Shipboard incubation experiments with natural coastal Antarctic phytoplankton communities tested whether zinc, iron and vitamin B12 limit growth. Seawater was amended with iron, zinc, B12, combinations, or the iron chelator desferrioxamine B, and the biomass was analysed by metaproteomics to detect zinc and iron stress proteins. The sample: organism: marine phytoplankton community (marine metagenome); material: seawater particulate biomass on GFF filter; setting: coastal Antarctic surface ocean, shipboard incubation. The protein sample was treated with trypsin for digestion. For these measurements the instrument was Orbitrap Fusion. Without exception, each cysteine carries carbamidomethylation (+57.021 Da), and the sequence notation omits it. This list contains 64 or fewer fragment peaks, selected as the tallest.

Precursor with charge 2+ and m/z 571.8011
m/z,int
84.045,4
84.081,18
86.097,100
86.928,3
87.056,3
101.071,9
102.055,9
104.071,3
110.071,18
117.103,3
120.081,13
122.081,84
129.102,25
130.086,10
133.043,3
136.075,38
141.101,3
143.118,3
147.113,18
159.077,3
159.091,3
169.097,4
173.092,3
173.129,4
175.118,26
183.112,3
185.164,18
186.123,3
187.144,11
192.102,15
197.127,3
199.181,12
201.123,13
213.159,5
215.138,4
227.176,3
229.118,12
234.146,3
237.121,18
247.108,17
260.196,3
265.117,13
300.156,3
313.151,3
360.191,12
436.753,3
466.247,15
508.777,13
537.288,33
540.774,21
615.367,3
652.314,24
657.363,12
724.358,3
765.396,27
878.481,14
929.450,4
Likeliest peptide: YTIIDAPGHR
Reliability: 99%
Modified residues: none
Formula: C51H79N15O15
Precursor error: -0.3 ppm
Intensity explained: 56%
Fragment assignments:
L/I immonium	86.097
Y immonium	136.075
y5	537.288
y7	765.396
y1	175.118
y6	652.314
a2	237.121
H immonium	110.071
b2-H2O	247.108
y4	466.247
y8	878.481
b2	265.117
int ID-CO	201.123
b3-H2O	360.191
int ID	229.118
int II-CO	199.181
int TI-CO	187.144
int TI	215.138
int AP	169.097
int IDA	300.156
int II	227.176
int AP-CO	141.101
int TI-H2O	197.127